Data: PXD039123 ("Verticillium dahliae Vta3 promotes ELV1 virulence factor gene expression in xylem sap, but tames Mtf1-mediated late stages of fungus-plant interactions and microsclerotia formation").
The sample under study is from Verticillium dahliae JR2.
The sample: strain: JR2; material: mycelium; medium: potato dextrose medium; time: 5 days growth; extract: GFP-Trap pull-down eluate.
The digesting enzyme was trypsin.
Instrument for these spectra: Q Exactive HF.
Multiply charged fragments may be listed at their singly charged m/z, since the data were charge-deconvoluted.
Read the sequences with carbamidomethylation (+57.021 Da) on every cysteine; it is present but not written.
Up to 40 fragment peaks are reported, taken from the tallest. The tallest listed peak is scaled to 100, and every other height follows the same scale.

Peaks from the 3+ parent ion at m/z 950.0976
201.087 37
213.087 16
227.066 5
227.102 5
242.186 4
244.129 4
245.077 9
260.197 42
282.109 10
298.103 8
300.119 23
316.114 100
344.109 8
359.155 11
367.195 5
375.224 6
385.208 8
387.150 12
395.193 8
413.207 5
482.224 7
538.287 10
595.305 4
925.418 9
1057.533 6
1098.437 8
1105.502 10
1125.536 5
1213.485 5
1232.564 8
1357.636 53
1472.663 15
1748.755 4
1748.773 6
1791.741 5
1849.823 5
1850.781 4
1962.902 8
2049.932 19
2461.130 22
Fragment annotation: b3 at 316.114, y11 at 1357.636, y2 at 260.197, b2 at 201.087, int. PDS at 300.119, y17 at 2049.932, int. PD at 213.087, y12 at 1472.663, b4 at 387.150, a4 at 359.155, y4 at 538.287, int. PDS-H2O at 282.109, int. ED at 245.077, y15^2 at 925.418, b3-H2O at 298.103, y16 at 1962.902, y3 at 375.224, y8 at 1057.533, y14 at 1748.773, b17 at 1791.741, int. ED-H2O at 227.066, y19^2 at 1125.536, y15 at 1849.823, y2-H2O at 242.186
Ranking:
#1 AEDAPDSLSLTFEN[Deamidated]GQDRFSEYDLK (confidence 99%)
Chemical formula: C123H182N30O48
Calculated monoisotopic mass: 2847.2723 Da
Cleavages seen: 14 of 24
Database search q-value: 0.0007
Precursor neutral mass: 2847.271 Da